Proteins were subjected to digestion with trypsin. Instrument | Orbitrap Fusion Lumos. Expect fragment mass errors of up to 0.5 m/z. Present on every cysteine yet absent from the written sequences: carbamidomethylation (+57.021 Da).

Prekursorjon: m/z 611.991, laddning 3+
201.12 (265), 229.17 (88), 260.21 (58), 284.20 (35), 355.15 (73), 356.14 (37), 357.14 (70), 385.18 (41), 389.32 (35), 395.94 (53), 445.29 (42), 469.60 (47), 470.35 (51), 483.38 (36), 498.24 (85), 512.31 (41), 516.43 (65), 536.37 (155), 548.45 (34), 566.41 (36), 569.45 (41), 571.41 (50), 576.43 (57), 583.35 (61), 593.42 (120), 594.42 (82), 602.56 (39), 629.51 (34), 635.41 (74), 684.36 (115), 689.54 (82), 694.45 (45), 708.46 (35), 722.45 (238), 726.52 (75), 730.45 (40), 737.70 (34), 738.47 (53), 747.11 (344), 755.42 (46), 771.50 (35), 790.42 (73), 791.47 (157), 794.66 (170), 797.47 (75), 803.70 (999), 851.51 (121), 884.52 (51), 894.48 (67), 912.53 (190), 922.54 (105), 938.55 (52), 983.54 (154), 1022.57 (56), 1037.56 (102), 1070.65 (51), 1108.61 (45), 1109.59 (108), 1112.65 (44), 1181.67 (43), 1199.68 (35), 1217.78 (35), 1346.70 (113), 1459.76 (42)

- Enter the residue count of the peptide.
  The peptide is 16 residues long.

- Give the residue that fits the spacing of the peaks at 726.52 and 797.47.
  The interval measures 70.95 and matches alanine (A), residue mass 71.04.

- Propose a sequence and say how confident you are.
  DLLDRIADAESVFELK (prob. 0.99)

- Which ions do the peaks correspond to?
  201.12 (a2), 229.17 (b2), 260.21 (y2), 389.32 (y3), 483.38 (b9-H2O^2), 498.24 (y13^3), 536.37 (y4), 635.41 (y5), 689.54 (y12^2), 708.46 (b6-H2O), 722.45 (y6), 726.52 (b6), 747.11 (y13^2), 794.66 (y14-H2O^2), 797.47 (b7), 803.70 (y14^2), 851.51 (y7), 894.48 (b8-H2O), 912.53 (b8), 922.54 (y8), 983.54 (b9), 1037.56 (y9), 1108.61 (y10), 1112.65 (b10), 1181.67 (b11-H2O), 1199.68 (b11)